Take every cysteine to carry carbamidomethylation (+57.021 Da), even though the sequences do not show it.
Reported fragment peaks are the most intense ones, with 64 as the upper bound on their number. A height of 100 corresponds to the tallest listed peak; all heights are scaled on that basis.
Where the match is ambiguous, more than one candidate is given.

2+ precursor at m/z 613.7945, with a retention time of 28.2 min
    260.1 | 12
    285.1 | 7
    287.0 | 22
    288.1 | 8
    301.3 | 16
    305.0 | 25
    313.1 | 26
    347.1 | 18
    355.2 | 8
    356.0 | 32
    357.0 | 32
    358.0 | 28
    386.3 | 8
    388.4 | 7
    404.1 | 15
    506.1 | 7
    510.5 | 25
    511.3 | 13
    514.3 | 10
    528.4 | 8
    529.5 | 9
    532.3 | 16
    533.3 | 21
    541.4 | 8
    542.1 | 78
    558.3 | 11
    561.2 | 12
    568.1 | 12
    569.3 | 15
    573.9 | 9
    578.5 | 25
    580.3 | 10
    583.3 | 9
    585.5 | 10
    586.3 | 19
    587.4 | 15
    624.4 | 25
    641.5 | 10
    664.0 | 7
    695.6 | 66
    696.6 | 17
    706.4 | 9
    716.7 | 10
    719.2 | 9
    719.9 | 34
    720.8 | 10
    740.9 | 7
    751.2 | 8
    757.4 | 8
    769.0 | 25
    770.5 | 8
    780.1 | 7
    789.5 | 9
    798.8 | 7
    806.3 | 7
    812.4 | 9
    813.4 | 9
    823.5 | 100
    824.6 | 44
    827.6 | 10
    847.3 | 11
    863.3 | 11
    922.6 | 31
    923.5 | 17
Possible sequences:
1) GSCVQANYSLK	0.99
Chemical formula: C51H83N15O18S
Mass error: -1.4 ppm
Share of listed intensity explained: 49%
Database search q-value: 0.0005
Source protein: Apolipoprotein D (APOD, A0A8V0YU84)
Location: 75-85
Residues whose order the peaks leave open: G1-S2, L10-K11
Fragment ions: 260.1 -> y2, 287.0 -> b3-18, 305.0 -> b3, 347.1 -> y3, 386.3 -> b4-18, 404.1 -> b4, 510.5 -> y4, 514.3 -> b5-18, 532.3 -> b5, 542.1 -> y9(2+), 586.3 -> b6-17, 624.4 -> y5, 695.6 -> y6, 696.6 -> y6 iso1, 806.3 -> y7-17, 823.5 -> y7, 824.6 -> y7 iso1, 922.6 -> y8, 923.5 -> y8 iso1

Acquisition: Biological source: Gallus gallus. Recorded for this sample: strain: Lohmann Tradition laying hens; material: egg vitelline membrane; time: 0 days (freshly laid); treatment: none (freshly laid). The protein sample was treated with trypsin for digestion. The experiment used LTQ Orbitrap Velos as its mass spectrometer. Fragment masses are of low resolution, good to about 0.5 m/z.